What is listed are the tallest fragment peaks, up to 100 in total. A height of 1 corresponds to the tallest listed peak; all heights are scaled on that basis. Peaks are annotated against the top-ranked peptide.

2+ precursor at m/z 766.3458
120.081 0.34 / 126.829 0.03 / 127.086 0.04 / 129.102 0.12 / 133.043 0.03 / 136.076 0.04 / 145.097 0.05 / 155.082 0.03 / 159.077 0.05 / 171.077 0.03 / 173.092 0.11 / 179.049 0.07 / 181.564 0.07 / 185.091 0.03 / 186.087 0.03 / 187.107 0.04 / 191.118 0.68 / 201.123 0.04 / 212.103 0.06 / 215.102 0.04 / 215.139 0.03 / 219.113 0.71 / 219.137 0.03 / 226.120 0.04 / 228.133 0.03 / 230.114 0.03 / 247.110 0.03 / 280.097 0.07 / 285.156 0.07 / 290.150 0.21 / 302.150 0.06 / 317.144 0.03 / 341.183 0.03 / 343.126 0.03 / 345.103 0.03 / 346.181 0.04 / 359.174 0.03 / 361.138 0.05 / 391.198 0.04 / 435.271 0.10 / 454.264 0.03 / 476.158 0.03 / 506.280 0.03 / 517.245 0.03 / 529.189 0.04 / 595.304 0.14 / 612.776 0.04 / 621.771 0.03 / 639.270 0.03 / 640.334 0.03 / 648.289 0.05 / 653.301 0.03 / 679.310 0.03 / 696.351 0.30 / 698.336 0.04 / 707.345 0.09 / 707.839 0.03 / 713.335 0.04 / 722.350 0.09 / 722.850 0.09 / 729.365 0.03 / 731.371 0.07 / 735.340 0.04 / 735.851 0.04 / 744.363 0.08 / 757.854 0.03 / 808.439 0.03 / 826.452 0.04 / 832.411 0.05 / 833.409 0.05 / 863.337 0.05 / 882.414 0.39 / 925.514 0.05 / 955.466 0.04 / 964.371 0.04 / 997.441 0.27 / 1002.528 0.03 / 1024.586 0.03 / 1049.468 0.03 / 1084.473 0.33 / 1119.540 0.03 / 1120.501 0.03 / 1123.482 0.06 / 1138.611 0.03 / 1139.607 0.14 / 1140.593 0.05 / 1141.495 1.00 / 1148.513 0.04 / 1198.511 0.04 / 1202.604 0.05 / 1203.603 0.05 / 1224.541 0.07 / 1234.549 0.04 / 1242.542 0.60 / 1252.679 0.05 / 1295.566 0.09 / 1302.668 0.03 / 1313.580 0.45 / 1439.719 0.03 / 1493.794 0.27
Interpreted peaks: 435.271 is y3 +RLF, 595.304 is y4 +C(+57.02), 696.351 is y5 +T, 882.414 is y7 +DA, 997.441 is y8 +D, 1084.473 is y9 +S, 1141.495 is y10 +G, 1242.542 is y11 +T, 621.771 is y11²⁺, 1313.580 is y12 +A, 219.113 is b2 +AF, 290.150 is b3 +A, 391.198 is b4 +T, 1123.482 is y10-H2O, 1224.541 is y11-H2O, 612.776 is y11-H2O²⁺, 1295.566 is y12-H2O, 648.289 is y12-H2O²⁺, 517.245 is b6-H2O, 191.118 is a2, 145.097 is internal AT-CO, 155.082 is internal AT-H2O, 159.077 is internal TG, 173.092 is internal AT, 212.103 is internal ATG-H2O, 230.114 is internal ATG, 317.144 is internal ATGS, 361.138 is internal TGSD, 120.081 is imm F, 133.043 is imm C(cam)
Proposed peptide: AFATGSDDATC(+57.02)RLF
Posterior probability: 99%
Could also be: none close
Formula: C65H98N18O23S
Calculated mass: 1530.6773 Da
Precursor mass error: -0.2 ppm
Backbone bonds with an ion: 9 of 13
Measured neutral mass: 1530.677 Da
Order taken from the database: A1-F2, D8-A9, R12-F14

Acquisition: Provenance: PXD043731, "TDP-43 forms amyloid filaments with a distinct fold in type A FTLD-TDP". Species: Homo sapiens. The proteins had been digested by chymotrypsin. MS/MS on Orbitrap Eclipse, fragmentation by HCD.